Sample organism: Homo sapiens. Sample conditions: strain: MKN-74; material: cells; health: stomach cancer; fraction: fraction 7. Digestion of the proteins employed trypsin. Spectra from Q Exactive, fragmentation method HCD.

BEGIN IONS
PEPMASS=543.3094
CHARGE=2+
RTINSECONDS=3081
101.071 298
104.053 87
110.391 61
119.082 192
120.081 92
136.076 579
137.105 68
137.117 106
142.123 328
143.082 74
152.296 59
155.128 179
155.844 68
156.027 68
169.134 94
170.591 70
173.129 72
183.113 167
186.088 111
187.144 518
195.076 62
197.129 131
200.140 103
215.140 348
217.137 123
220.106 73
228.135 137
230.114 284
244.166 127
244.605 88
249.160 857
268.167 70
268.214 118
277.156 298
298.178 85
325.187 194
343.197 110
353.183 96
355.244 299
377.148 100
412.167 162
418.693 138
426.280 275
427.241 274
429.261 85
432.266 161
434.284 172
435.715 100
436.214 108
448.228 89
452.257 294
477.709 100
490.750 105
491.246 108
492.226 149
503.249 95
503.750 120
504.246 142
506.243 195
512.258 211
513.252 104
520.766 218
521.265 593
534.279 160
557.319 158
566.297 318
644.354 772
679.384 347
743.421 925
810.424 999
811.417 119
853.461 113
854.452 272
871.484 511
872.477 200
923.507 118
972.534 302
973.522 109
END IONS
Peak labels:
155.128,y1+ +K(+8)
268.214,y2+ +L
355.244,y3+ +S
426.280,y4+ +A
557.319,y5+ +M
644.354,y6+ +S
743.421,y7+ +V
871.484,y8+ +Q
972.534,y9+ +T
215.140,b2+ +IT
343.197,b3+ +Q
137.117,y1-H2O+
853.461,y8-H2O+
854.452,y8-NH3+
427.241,y8-H2O++
197.129,b2-H2O+
325.187,b3-H2O+
187.144,a2+
377.148,internal SMAS
101.071,Imm-Q
104.053,Imm-M
Possible peptides:
* ITQVSMASLK(+8): 0.99
PTMs: a heavy SILAC label on K10 | Elemental formula: C40[13C]6H84N10[15N]2O15S | Precursor error: +0.1 ppm | Matched intensity: 37% | Bond coverage: 9 of 9 | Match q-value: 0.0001 | Source protein: Exocyst complex component 2 (EXOC2, Q96KP1) | Position in protein: 744-753 | Organism: Homo sapiens | Order taken from the database: none